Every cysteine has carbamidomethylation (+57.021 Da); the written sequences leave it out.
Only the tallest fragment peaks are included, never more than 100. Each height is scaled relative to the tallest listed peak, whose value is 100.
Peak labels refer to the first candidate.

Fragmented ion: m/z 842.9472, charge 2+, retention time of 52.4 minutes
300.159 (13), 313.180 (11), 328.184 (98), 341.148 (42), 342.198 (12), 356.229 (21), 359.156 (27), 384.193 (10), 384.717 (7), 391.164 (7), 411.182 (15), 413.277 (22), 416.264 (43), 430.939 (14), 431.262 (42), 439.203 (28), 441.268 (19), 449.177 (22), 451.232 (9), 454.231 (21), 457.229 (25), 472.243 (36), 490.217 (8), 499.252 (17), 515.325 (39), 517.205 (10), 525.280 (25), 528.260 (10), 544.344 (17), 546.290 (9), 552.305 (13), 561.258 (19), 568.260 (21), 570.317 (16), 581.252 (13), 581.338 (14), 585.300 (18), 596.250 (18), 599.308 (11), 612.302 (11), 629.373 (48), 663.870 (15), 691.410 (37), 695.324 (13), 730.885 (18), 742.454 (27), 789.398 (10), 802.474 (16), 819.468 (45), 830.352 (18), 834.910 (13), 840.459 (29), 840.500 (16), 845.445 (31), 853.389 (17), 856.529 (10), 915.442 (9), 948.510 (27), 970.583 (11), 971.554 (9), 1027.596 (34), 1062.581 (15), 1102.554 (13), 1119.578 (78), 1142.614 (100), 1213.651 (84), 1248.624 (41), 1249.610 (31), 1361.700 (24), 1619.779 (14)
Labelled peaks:
416.26,y3 +QIR
515.33,y4 +V
629.37,y5 +N
742.45,y6 +I
970.58,y8 +DI
1027.60,y9 +G
1142.61,y10 +D
1213.65,y11 +A
663.87,y12^2+ +I
359.16,b4
472.24,b5 +I
830.35,b9
341.15,b4-H2O
454.23,b5-H2O
Ranked matches:
  AAESIADGDIINVQIR (confidence 99%)
Error: +0.4 ppm
Matched intensity: 32%
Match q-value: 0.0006
Measured neutral mass: 1683.880 Da
Stretches of unproven order: A1-S4, Q14-R16

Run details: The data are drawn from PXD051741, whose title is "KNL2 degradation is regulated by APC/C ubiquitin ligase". Source species: Arabidopsis thaliana. Experimental condition: extract: IgG bead affinity purification, in-gel tryptic digest. Enzymatic digestion was performed using trypsin. The instrument was maXis.